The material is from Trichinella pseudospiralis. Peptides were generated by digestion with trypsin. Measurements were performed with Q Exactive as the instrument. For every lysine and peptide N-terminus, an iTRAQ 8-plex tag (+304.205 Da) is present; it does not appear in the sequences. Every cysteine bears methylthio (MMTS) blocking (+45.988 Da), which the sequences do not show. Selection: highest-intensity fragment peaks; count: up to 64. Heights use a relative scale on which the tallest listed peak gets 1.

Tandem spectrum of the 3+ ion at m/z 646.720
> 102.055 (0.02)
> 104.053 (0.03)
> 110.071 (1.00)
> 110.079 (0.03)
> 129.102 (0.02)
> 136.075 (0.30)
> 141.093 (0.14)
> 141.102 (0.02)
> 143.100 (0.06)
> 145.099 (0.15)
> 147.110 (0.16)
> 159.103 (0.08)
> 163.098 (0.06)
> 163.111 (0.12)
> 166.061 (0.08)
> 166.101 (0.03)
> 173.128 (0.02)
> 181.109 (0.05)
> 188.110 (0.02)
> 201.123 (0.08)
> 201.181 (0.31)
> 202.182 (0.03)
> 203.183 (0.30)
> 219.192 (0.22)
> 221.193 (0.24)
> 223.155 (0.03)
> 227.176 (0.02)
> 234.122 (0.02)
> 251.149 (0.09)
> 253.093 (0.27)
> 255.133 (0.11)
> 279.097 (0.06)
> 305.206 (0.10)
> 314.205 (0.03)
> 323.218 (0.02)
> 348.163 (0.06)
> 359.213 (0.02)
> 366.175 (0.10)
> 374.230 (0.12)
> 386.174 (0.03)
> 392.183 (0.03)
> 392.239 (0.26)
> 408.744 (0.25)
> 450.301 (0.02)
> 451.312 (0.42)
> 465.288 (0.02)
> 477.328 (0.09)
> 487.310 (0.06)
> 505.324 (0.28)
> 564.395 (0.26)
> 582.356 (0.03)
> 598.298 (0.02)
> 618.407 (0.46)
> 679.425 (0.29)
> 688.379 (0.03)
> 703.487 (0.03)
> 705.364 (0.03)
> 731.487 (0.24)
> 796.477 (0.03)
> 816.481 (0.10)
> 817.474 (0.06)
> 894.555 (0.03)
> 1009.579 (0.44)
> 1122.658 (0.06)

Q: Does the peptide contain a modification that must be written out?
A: No, nothing to report.

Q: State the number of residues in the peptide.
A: It has 11 residues.

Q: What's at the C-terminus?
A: That is lysine (K).

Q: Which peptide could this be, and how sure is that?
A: SILLYDIHDLK
Confidence in the match: 0.99
Could also be: none found

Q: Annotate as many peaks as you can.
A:
- 110.07: immonium H
- 136.08: immonium Y
- 223.16: internal IH-CO
- 227.18: internal IL
- 251.15: internal IH
- 253.09: internal HD
- 279.10: internal YD
- 366.18: internal DIH
- 392.24: b(1)
- 408.74: y(4)(2+)
- 451.31: y(1)
- 465.29: y(5)(2+)
- 477.33: a(2)
- 487.31: b(2)-H2O
- 505.32: b(2)
- 564.40: y(2)
- 618.41: b(3)
- 679.43: y(3)
- 731.49: b(4)
- 816.48: y(4)
- 894.56: b(5)
- 1009.58: b(6)
- 1122.66: b(7)

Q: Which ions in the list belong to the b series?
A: b1, b2, b3, b4, b5, b6 and b7.

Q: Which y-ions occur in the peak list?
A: y1, y2, y3, y4 and y5.

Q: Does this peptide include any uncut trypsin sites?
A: No missed cleavages.